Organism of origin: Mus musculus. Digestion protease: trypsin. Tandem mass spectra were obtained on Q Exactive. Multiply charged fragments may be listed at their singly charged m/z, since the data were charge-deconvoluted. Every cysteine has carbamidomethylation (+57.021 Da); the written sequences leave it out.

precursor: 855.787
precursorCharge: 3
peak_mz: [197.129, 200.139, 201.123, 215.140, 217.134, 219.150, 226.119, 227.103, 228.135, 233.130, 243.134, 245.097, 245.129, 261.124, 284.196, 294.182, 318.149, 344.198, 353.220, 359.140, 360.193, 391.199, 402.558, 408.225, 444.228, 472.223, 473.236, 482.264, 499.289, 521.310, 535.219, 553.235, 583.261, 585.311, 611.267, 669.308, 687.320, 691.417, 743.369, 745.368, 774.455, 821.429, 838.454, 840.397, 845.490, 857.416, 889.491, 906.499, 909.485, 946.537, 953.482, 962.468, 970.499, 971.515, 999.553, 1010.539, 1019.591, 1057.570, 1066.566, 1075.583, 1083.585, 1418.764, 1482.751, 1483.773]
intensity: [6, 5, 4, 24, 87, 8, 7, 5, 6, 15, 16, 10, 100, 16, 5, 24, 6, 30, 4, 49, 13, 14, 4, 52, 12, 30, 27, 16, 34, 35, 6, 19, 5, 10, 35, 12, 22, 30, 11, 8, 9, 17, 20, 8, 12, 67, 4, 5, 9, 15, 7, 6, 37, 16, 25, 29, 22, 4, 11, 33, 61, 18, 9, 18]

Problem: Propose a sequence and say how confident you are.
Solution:
1. KLEQPM[+15.9949]NLIPFVETAM[+15.9949]GLLNFK (prob. 99%)

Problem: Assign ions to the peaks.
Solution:
mz,ion
857.416,b7
1083.585,b9
408.225,y3
359.140,int. PM[+15.9949]N
970.499,b8
521.310,y4
499.289,b4
1075.583,y10-CH4SO
344.198,int. PFV
691.417,y6
472.223,int. PM[+15.9949]NL
1010.539,y9
294.182,y2
1019.591,b9-CH4SO
838.454,y7
1418.764,y13-CH4SO
821.429,y7-NH3
482.264,b4-NH3
946.537,y9-CH4SO
391.199,y3-NH3
845.490,y8-CH4SO
743.369,b6
1066.566,b9-NH3
585.311,int. PM[+15.9949]NLI
909.485,y8
774.455,y7-CH4SO
1482.751,y13
840.397,b7-NH3
953.482,b8-NH3
318.149,int. M[+15.9949]GL
284.196,int. GLL
353.220,b3-H2O